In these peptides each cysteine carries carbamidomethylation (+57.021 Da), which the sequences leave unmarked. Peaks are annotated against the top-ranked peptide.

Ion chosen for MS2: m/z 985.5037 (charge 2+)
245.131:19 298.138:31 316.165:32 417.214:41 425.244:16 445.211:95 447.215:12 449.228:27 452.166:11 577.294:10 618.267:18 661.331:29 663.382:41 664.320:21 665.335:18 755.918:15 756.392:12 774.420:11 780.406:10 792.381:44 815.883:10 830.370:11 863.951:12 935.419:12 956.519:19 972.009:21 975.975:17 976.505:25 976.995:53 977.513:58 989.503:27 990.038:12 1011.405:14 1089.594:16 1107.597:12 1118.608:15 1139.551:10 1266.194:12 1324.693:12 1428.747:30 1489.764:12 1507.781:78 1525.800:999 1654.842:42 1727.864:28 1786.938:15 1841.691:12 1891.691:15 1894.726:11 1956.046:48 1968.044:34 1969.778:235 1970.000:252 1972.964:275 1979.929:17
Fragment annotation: 1525.80 is y15, 1970.00 is p, 445.21 is b4, 1507.78 is y15-H2O, 977.00 is p-NH3²⁺, 792.38 is y8, 1654.84 is y16, 663.38 is internal-PPQNLI, 417.21 is a4, 316.17 is b3, 298.14 is internal-AEP, 1428.75 is y14, 449.23 is y5, 976.51 is y10, 664.32 is y7, 245.13 is b2, 1089.59 is y11, 1107.60 is b10, 577.29 is y6
Candidate peptides: {"MLAEPPQNLIAQSQSGTGK": "99%"}
Modifications: none; Elemental formula: C83H140N24O29S; Precursor neutral mass: 1968.993 Da; Order not shown by the fragments: M1-L2, P6-N8, S15-K19

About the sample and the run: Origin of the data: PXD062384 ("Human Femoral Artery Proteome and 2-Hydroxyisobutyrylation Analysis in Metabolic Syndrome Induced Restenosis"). Organism: Homo sapiens. Proteolysis was carried out with trypsin. The data come from timsTOF Pro. The peak lists were processed by MaxQuant, which moves fragments of known charge to their 1+ m/z.